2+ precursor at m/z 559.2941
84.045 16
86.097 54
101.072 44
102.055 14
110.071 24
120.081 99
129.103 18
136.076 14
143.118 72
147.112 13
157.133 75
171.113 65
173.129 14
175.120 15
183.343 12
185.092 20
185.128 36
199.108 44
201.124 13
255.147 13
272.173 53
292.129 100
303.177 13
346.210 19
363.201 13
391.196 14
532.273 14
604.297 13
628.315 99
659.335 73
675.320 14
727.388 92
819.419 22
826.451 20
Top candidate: SGFVVTTHGGR
Confidence: strong, 90%
Could also be: none close
Formula: C48H76N16O15 | Precursor error: +5.4 ppm | Explained intensity: 40% | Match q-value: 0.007 | Order taken from the database: S1-F3, T6-G10
Fragment assignments: 110.071 is Imm-H | 120.081 is Imm-F | 175.120 is y1 | 292.129 is b3 | 346.210 is internal-FVV | 363.201 is a4 | 391.196 is b4 | 628.315 is y6 | 727.388 is y7 | 826.451 is y8

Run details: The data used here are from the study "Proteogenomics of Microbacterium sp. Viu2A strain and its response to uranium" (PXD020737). The biological source of the sample is Microbacterium sp. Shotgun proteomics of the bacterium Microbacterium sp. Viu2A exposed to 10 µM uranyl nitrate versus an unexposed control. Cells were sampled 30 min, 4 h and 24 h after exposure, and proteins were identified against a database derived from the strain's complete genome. The sample: strain: Viu2A. The proteins underwent trypsin digestion. Measurements were performed with Q Exactive HF as the instrument.